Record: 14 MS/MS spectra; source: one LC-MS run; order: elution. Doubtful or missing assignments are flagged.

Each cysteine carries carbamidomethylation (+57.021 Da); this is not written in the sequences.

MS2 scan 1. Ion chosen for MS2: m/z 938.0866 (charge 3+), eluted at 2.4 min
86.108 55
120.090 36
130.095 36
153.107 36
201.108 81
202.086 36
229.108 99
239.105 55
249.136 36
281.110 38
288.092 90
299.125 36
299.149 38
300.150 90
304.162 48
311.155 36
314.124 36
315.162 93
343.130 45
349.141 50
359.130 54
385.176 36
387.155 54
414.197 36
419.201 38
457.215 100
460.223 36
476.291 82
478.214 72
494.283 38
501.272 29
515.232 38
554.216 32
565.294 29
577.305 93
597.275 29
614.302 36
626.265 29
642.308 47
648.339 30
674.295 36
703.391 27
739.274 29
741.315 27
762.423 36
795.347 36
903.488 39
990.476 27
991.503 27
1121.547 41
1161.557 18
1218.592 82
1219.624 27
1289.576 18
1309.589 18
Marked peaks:
y5 577.305
y6 +A 648.339
y7 +N 762.423
y9 +ID 990.476
y10 +M 1121.547
y11 +P 1218.592
b3 +GDD 288.092
b4 +V 387.155
b7-H2O 626.265
b8-NH3 741.315
int IDNA 414.197
int PMID 457.215
Suggested sequence: GDDVAVSNFEFNPMAPMIDNATLSEK (45%); or GDDVAVSNFEFNPMAPMLDNATLSEK (45%)
I/L variants: identical fragment masses.

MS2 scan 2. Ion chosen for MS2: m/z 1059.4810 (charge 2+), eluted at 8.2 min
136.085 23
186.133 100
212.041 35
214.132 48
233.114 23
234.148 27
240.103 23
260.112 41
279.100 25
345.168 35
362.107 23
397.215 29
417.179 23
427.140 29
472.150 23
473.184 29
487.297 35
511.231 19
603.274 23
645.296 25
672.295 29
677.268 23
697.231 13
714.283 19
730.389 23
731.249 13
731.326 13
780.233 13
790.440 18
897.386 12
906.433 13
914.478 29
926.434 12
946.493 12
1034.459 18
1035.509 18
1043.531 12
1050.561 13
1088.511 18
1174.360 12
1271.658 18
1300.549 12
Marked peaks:
y2 +SK 234.148
y3 +Y 397.215
y6 +SFV 730.389
y8 +AL 914.478
y9 +E 1043.531
y11 +DI 1271.658
b3 +NVM 345.168
b6-H2O 714.283
a2 186.133
Suggested sequence: NVMQQMDDIEALSFVYSK (90%)

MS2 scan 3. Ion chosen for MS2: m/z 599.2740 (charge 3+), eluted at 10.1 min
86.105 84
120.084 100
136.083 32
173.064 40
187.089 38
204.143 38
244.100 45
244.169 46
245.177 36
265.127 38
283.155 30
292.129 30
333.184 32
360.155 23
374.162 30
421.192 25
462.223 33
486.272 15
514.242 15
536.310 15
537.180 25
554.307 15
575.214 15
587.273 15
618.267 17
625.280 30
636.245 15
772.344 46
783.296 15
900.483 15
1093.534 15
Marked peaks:
y3 +EGK 333.184
y4 +E 462.223
y5 +Y 625.280
y6 +F 772.344
b5 537.180
b6 +V 636.245
b7 +F 783.296
a3 292.129
Suggested sequence: DGFGCVFLGAFYEEGK (90%)

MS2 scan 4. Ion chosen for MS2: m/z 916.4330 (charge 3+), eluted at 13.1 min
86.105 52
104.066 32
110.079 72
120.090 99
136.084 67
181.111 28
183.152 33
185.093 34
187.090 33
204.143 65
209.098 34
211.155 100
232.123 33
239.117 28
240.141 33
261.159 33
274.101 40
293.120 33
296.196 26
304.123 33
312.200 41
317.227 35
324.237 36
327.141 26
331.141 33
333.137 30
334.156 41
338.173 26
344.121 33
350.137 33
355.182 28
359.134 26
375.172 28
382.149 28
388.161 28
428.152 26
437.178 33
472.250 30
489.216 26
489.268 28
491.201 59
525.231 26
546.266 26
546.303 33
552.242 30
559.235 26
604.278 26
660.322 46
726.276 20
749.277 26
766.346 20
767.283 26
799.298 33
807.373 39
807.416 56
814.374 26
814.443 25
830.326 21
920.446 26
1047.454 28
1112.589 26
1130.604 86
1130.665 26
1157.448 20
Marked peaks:
y3 +IGK 317.227
y5 +GD 489.268
y6 +G 546.303
y7 +N 660.322
y8 +F 807.416
y11 +PLI 1130.604
b7 767.283
b11 1157.448
y5-NH3 472.250
y11-H2O 1112.589
b4-H2O 327.141
b7-H2O 749.277
Suggested sequence: ASGEYCVSTDSFVITPLIFNGGDIGK (90%)

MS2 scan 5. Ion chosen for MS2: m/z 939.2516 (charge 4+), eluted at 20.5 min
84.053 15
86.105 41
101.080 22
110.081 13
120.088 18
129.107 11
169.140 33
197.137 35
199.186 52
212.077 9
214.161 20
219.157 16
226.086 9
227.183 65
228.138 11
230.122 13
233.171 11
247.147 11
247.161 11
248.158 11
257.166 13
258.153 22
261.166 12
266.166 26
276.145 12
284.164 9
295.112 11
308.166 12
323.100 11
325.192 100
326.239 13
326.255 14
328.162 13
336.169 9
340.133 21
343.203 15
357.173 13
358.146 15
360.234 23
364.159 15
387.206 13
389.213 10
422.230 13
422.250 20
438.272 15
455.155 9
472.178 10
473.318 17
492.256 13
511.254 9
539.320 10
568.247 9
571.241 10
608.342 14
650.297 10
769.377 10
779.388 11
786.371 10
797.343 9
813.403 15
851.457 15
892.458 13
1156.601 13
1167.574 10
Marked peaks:
y3 +FQK 422.230
y14^2 851.457
b2 +LI 227.183
b3 +V 326.239
b4 +F 473.318
b10 1156.601
y2-NH3 258.153
a2 199.186
Suggested sequence: LIVFLNENNVPVQLTSISAPEHKFEGLTQIFQK (60%); or something unlisted (40%)

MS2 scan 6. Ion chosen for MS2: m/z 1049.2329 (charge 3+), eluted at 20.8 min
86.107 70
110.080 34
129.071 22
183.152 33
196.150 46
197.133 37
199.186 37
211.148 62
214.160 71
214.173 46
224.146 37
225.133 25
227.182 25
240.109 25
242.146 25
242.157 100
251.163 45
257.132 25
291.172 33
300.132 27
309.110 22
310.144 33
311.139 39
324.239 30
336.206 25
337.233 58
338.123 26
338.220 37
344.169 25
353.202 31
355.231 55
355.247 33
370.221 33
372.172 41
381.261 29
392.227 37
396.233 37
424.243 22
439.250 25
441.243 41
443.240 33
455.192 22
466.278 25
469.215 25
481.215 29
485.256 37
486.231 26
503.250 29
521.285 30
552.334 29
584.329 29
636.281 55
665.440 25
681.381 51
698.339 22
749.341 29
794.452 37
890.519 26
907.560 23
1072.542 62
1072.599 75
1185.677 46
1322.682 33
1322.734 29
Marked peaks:
y3 +SGK 291.172
y4 +T 392.227
y6 +DE 636.281
y7 +L 749.341
y10 +PII 1072.599
y11 +L 1185.677
y12 +H 1322.734
b2 +QI 242.146
b3 +L 355.231
y5-H2O 503.250
y6-NH3^2 310.144
y11-H2O^2 584.329
b2-H2O 224.146
b3-H2O 337.233
b3-NH3 338.220
b8-H2O 890.519
a2 214.160
int YAH 372.172
int IQQA 441.243
int YAHL 485.256
int PIILD 552.334
int PIVYAH 681.381
Suggested sequence: QILIQQALGSNNPIVYAHLPIILDETSGK (90%)

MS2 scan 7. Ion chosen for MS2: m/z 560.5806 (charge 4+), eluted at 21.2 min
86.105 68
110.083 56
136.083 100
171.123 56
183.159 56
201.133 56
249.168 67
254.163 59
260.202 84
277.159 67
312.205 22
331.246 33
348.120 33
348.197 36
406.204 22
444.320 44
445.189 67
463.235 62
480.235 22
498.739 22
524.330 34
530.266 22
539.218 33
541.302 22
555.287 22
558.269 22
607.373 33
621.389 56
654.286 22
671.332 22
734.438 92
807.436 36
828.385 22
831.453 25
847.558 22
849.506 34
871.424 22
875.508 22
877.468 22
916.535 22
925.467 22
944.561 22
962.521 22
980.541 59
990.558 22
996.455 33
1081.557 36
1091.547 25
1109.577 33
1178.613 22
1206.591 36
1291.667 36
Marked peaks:
y2 +LK 260.202
y3 +A 331.246
y4 +I 444.320
y5 +Y 607.373
b5 558.269
b6 +I 671.332
b11 1109.577
b11^2 555.287
b12 +P 1206.591
b19^2 990.558
b11-H2O 1091.547
a5 530.266
Suggested sequence: LPTMDIGGPRAPLISLYIALK (90%)

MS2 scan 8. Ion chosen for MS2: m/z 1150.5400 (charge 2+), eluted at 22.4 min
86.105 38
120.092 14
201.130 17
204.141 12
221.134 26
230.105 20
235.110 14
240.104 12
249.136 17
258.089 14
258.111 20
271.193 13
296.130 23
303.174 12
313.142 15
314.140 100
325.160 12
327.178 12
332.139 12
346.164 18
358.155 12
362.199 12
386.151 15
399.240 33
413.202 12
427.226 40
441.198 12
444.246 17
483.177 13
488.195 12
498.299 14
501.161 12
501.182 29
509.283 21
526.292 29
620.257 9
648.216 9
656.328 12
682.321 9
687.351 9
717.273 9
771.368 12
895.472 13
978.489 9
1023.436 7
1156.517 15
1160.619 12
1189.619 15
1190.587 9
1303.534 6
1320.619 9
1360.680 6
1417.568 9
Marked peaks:
y2 +GK 204.141
y5 +SFA 509.283
y6 +F 656.328
y7 +D 771.368
y10 +PCQ 1156.517
y11 +F 1303.534
y13 +GG 1417.568
Suggested sequence: LMPTDIVLGGFPCQDFSFAGK (90%)

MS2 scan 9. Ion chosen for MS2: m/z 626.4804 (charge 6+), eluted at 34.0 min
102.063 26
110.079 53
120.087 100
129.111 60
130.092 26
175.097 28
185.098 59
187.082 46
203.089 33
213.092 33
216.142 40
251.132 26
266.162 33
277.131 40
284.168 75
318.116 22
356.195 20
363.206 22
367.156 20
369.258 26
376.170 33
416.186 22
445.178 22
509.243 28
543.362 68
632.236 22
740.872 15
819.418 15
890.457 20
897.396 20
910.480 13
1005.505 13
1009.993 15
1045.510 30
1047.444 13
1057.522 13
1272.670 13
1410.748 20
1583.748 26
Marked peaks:
y5 543.362
b2 +SK 216.142
b3 +F 363.206
b9 1045.510
b11 +IN 1272.670
b13^2 +HA 740.872
b17^2 1009.993
b18-H2O^2 1057.522
Suggested sequence: SKFEVVAHFINHAYYPDLVMAGEMFANEPSVIK (60%); or something unlisted (40%)

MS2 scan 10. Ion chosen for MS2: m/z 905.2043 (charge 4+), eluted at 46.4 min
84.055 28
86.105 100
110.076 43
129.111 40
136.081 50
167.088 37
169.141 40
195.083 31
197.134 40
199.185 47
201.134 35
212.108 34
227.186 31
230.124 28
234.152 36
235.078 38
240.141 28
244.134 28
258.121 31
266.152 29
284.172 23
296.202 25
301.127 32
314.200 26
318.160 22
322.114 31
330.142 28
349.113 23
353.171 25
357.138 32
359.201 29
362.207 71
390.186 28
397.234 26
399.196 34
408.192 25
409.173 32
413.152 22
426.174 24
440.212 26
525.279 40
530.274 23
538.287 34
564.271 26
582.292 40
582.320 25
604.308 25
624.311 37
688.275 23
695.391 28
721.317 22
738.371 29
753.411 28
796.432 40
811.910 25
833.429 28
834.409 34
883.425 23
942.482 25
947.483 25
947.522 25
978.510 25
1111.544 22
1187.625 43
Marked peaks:
y2 +SK 234.152
y4 +GA 362.207
y5 +Y 525.279
y6 +G 582.292
y7 +L 695.391
y8 +T 796.432
y9 +S 883.425
y11 +DL 1111.544
b2 +II 227.186
b3 +S 314.200
b16^2 811.910
y6-H2O 564.271
y8-NH3^2 390.186
y10-H2O 978.510
b3-H2O 296.202
b5-H2O 530.274
a2 199.185
int SM(+15.99)S 322.114
int STLG 359.201
Suggested sequence: IISM(+15.99)SPPSSGGTHLIQILNVMENADLSTLGYGASK (80%); or IISMSPPSSGGTHLIQILNVM(+15.99)ENADLSTLGYGASK (10%)
The peaks do not settle the modification site.

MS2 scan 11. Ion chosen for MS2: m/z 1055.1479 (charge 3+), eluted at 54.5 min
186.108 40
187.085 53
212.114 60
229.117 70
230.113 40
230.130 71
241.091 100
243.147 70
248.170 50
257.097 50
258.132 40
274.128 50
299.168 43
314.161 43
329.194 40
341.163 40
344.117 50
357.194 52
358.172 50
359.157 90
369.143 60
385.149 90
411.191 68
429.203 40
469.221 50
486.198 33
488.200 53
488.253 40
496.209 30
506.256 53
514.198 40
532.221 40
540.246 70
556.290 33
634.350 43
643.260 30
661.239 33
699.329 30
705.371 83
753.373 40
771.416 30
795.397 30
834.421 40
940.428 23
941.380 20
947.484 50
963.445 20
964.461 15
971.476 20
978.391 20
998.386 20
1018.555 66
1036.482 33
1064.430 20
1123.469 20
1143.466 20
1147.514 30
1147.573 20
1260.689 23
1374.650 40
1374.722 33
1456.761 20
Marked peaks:
y2 +TK 248.170
y4 +EE 506.256
y5 +K 634.350
y6 +A 705.371
y7 +E 834.421
y8 +L 947.484
y9 +A 1018.555
y10 +E 1147.573
y11 +L 1260.689
y12 +N 1374.722
b4 532.221
b5 +E 661.239
y4-H2O 488.253
y18-H2O^2 971.476
b2-H2O 257.097
b3-H2O 385.149
b4-H2O 514.198
b5-H2O 643.260
int TQE 359.157
int ELDA 429.203
int TQEE 488.200
Suggested sequence: (+42.01)-MTQEELDALMNGGDLENLEALEAKEETK (90%)

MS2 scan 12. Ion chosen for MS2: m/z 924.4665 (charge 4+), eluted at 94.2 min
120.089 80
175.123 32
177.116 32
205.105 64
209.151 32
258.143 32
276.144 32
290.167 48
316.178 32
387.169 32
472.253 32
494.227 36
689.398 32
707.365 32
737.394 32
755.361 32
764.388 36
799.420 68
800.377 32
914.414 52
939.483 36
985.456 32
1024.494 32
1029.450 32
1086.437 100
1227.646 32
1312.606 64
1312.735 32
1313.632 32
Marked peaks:
y1 +R 175.123
y7 799.420
y8 +D 914.414
y9 +D 1029.450
y12 +LLG 1312.606
y26^3 939.483
b2 +GF 205.105
b3 +A 276.144
b5 +FA 494.227
int SGL 258.143
Suggested sequence: GFAFASGLAGIHAVFSLLQSGDHVLLGDDVYGGTFR (85%); or something unlisted (15%)

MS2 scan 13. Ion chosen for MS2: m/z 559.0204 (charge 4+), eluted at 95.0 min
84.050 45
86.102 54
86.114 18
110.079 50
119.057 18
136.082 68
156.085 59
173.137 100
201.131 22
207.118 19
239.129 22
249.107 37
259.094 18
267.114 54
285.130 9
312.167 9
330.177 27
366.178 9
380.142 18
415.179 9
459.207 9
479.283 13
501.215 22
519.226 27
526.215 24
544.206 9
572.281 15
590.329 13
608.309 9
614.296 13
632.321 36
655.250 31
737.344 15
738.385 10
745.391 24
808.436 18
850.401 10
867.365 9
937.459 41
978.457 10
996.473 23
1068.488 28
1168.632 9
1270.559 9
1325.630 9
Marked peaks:
y1 +H 156.085
y2 +E 285.130
y4 +SF 519.226
y5 +L 632.321
y6 +I 745.391
b2 +SI 201.131
b3 +E 330.177
b4 +E 459.207
b5 +I 572.281
b7 +VH 808.436
b8 +E 937.459
b9 +M 1068.488
b11 +QE 1325.630
y2-H2O 267.114
y4-H2O 501.215
y5-H2O 614.296
b3-H2O 312.167
a2 173.137
int VHE 366.178
int HEMQ 526.215
Suggested sequence: SIEEIVHEMQEYILSFEH (99%)

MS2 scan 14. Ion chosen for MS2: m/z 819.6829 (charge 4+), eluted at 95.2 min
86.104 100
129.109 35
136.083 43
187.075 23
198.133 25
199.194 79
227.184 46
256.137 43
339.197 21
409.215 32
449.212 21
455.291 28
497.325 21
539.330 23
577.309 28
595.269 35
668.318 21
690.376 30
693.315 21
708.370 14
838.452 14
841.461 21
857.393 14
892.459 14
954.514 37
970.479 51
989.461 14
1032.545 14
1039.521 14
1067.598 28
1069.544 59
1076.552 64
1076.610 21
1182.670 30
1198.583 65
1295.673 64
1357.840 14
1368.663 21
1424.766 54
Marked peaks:
y3 +FDK 409.215
y5 +GE 595.269
y6 +L 708.370
y8 +AL 892.459
y10 +PS 1076.552
y12 +EY 1368.663
b2 +II 227.184
b4 +VE 455.291
b8 954.514
b9 +L 1067.598
b11 +LD 1295.673
b12 +E 1424.766
y19-H2O^2 1039.521
b15-H2O^2 838.452
Suggested sequence: IIVEIDRDLLDEVVAITEYPSALLGEFDK (90%)

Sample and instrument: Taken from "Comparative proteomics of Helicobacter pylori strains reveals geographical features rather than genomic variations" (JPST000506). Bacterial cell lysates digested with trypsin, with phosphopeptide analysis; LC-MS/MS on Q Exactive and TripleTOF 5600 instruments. The sample: organism: Helicobacter pylori. Enzyme used for proteolysis: trypsin.